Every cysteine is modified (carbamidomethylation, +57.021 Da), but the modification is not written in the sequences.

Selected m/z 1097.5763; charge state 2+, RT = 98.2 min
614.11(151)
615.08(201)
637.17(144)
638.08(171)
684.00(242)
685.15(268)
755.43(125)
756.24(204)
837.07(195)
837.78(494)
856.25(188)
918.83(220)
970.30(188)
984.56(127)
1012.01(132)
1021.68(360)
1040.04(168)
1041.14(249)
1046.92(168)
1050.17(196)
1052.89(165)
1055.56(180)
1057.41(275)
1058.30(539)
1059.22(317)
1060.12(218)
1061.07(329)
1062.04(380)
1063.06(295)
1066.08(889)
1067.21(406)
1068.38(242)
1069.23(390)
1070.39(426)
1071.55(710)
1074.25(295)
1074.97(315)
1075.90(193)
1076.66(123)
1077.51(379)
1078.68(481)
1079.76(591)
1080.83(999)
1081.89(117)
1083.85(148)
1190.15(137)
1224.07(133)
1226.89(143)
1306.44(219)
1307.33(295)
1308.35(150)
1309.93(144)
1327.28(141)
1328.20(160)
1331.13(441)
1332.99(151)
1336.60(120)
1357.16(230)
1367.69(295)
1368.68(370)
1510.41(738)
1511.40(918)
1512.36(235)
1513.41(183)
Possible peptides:
  DLEYYPSGSIVDGLAAALLAR	90%
Explained intensity: 4%; Bonds covered: 2 of 20; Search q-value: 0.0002; Observed mass: 2193.138 Da; Order not fixed by the main ion series: L2-Y4, Y5-R21
What each peak is: 837.78 -> y17²⁺; 1040.04 -> y20²⁺; 984.56 -> a9

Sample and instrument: The proteins underwent trypsin digestion. Fragmentation = CID. MS2 resolution: low (0.5 m/z tolerance).